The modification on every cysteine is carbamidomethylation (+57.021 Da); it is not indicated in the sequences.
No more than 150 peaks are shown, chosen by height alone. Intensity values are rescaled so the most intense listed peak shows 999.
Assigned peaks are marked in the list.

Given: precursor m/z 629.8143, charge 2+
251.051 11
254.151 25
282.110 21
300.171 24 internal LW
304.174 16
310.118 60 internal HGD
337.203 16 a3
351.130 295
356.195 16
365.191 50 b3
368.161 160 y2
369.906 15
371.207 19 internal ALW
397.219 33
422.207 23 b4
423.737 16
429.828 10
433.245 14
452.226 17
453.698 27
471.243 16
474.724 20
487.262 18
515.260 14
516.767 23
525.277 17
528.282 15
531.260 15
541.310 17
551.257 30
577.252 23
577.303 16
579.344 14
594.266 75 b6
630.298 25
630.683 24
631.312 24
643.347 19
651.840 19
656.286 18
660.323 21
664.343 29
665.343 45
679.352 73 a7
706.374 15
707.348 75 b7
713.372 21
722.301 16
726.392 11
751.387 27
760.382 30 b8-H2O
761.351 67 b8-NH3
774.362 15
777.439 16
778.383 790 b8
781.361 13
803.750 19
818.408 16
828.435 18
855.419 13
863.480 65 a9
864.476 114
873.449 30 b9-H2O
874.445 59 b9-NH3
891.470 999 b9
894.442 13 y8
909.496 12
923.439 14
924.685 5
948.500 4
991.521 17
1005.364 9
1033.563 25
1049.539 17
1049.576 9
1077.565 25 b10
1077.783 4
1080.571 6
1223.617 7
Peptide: NLHGDGIALWY (fairly confident, 95%); or NLHGDGLAIWY (doubtful, 5%)
I/L variants: identical fragment masses.
Calculated monoisotopic mass: 1257.6142 Da
Backbone bonds with an ion: 7 of 10
Neutral mass: 1257.614 Da

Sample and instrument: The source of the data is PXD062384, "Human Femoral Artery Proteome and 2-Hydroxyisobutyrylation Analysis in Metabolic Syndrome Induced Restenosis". Taxonomy: Homo sapiens. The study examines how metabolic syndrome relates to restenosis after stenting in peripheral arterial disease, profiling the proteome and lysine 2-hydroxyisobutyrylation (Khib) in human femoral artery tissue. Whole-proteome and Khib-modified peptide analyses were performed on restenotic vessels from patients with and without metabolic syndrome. The digestion used trypsin. Acquisition instrument: timsTOF Pro. Processing: isotope clusters collapsed and converted to charge 1; other peaks left as measured.